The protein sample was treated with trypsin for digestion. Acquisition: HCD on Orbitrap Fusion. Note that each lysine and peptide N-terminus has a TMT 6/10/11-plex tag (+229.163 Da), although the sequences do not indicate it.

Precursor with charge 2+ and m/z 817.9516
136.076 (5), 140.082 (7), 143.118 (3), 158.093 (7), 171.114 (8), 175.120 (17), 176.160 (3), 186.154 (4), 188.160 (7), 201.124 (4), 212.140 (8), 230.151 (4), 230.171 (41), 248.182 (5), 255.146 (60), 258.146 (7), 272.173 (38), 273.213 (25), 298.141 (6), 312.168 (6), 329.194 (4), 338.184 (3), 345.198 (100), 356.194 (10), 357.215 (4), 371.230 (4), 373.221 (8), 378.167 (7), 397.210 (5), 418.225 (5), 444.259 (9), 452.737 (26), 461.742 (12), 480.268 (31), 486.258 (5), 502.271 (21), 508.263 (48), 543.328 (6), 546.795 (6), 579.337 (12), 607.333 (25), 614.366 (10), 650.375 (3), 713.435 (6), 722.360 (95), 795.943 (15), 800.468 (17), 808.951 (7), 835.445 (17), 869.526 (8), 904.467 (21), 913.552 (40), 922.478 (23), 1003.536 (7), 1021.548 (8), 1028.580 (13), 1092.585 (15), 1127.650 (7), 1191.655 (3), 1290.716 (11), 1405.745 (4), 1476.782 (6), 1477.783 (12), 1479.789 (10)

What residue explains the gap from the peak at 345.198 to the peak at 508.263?
The distance between the peaks is 163.065, which fits the residue mass of tyrosine (Y), 163.063.

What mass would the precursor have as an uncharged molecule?
Computed: 1633.889 Da. Method: (m/z − 1.00728) × 2.

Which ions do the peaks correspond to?
175.12 y1 | 272.17 y2 | 373.22 y3 | 444.26 y4 | 543.33 y5 | 614.37 y6 | 713.44 y7 | 800.47 y8 | 913.55 y9 | 1028.58 y10 | 1127.65 y11 | 1290.72 y12 | 345.20 b1 | 508.26 b2 | 607.33 b3 | 722.36 b4 | 835.45 b5 | 922.48 b6 | 1021.55 b7 | 1092.59 b8 | 1191.66 b9 | 158.09 y1-NH3 | 255.15 y2-NH3 | 356.19 y3-NH3 | 904.47 b6-H2O | 1003.54 b7-H2O | 480.27 a2 | 579.34 a3 | 808.95 precursor-H2O^2 | 143.12 VA-CO internal | 171.11 VA internal | 201.12 IS internal | 258.15 SVA internal | 357.22 SVAV internal | 371.23 ISVA internal | 378.17 YVD internal | 136.08 immonium Y | 230.17 whole tag

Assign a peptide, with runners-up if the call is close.
* DYVDISVAVATPR (confidence 99%)